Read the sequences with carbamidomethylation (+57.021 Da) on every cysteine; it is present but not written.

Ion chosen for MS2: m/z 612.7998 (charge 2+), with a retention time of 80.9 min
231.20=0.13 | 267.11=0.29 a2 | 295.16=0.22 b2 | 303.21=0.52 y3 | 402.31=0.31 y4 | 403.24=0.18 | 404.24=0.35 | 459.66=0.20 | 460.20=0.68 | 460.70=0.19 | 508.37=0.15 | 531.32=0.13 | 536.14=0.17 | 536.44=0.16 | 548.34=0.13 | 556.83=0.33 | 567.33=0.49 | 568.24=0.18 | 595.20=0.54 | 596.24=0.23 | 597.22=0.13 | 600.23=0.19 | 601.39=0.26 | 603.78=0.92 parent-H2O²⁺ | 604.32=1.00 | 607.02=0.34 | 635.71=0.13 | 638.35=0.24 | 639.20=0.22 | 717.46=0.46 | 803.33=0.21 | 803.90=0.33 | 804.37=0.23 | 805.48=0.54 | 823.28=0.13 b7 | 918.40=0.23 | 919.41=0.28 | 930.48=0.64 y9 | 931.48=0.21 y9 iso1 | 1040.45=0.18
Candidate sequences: {"FFDGENLVGAR": "probable, 90%"}
PTMs: none | Elemental formula: C55H81N15O17 | Theoretical neutral mass: 1223.5935 Da | Error: -6.9 ppm | Backbone bonds with an ion: 3 of 10 | From protein: Glycoside hydrolase family 5 domain-containing protein (AB1Y20_017539, A0AB34JKU0) | Protein positions: 252-262

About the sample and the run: The sample was obtained from Prymnesium parvum. The proteins underwent trypsin digestion. The instrument was Orbitrap Fusion, and the fragmentation method was CID. Expect fragment mass errors of up to 0.5 m/z.